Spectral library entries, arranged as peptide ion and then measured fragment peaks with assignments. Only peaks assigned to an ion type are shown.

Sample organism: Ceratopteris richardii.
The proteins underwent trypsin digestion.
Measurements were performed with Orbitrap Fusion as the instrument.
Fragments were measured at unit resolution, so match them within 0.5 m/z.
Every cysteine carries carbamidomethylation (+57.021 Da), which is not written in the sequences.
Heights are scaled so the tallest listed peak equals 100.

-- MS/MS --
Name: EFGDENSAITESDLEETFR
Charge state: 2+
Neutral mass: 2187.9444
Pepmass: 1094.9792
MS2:
552.29; 15 <y4>
681.33; 10 <y5>
761.39; 7 <b7-H2O>
794.40; 10 <y6>
832.46; 6 <b8-H2O>
909.47; 6 <y7>
945.48; 14 <b9-H2O>
946.38; 16 <b9-NH3>
947.35; 7 <b9-NH3 iso1>
963.34; 17 <b9>
996.46; 27 <y8>
997.43; 19 <y8 iso1>
1125.49; 17 <y9>
1126.58; 12 <y9 iso1>
1193.52; 7 <b11>
1208.61; 6 <y10-H2O>
1226.61; 100 <y10>
1227.56; 62 <y10 iso1>
1339.67; 29 <y11>
1340.72; 24 <y11 iso1>
1410.71; 17 <y12>
1411.71; 11 <y12 iso1>
1497.85; 9 <y13>
1498.78; 9 <y13 iso1>
1611.81; 6 <y14>
Confidence: secure, 99%

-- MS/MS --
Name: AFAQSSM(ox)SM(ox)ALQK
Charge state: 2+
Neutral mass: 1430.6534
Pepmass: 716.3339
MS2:
459.38; 19 <y4>
505.28; 25 <b5>
607.41; 29 <y11(2+)>
707.06; 100 <precursor-H2O(2+)>
840.36; 26 <y7>
927.35; 65 <y8>
956.37; 29 <b9-NH3>
1014.34; 60 <y9>
1015.43; 48 <y9 iso1>
1044.48; 22 <b10>
1285.45; 18 <b12>
Confidence: secure, 99%